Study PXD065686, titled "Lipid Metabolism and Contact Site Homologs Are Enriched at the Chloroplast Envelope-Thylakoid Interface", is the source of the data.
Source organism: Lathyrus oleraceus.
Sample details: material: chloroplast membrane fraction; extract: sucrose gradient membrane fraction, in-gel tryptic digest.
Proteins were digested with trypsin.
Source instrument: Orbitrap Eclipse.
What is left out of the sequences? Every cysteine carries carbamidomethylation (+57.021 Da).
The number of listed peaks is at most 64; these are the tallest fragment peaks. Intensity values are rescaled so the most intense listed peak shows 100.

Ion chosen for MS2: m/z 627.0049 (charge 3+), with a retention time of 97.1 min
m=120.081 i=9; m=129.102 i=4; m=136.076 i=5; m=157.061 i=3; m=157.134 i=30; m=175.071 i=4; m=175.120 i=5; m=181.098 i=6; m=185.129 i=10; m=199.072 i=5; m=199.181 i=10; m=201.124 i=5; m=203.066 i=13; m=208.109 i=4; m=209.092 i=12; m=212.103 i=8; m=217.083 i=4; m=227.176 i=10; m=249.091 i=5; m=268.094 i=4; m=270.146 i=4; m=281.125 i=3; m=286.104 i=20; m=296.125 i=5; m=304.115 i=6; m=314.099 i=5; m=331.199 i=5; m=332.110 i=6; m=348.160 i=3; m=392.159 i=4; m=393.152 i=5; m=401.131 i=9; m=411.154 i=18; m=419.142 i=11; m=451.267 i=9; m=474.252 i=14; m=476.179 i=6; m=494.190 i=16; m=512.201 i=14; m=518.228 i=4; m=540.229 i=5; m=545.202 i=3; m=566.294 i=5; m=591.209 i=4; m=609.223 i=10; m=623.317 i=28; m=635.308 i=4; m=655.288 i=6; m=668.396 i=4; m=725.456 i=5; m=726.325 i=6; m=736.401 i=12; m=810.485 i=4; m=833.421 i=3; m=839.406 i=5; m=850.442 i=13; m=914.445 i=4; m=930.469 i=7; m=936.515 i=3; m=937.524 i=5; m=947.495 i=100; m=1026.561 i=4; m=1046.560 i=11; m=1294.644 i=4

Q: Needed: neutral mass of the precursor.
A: Mass (neutral) 1877.993 Da, computed as (m/z − 1.00728) × 3.

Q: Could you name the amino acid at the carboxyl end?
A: Arginine, i.e. R.

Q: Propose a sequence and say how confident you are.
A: AIISSLTM(ox)VPNIGDIYR
Probability: 99%

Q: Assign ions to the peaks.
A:
m/z 175.12: y1 +R
m/z 451.27: y3 +IY
m/z 566.29: y4 +D
m/z 623.32: y5 +G
m/z 736.40: y6 +I
m/z 850.44: y7 +N
m/z 947.50: y8 +P
m/z 474.25: y8++
m/z 1046.56: y9 +V
m/z 1294.64: y11 +TM(ox)
m/z 185.13: b2 +AI
m/z 833.42: y7-NH3
m/z 930.47: y8-NH3
m/z 668.40: b7-H2O
m/z 157.13: a2
m/z 157.06: internal-SS-H2O
m/z 175.07: internal-SS
m/z 199.18: internal-II-CO
m/z 201.12: internal-IS
m/z 212.10: internal-PN
m/z 227.18: internal-II
m/z 249.09: internal-TM(ox)
m/z 348.16: internal-TM(ox)V
m/z 136.08: immonium Y

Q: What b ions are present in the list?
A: b2.

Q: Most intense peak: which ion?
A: Assignment for m/z 947.495: y8, i.e. the last 8 residues (PNIGDIYR), charge 1+.

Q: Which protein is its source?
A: polyribonucleotide nucleotidyltransferase (KIW84_032907, A0A9D5B2D4, Pisum sativum), residues 747 to 763 (other genes whose proteins hold it: 1).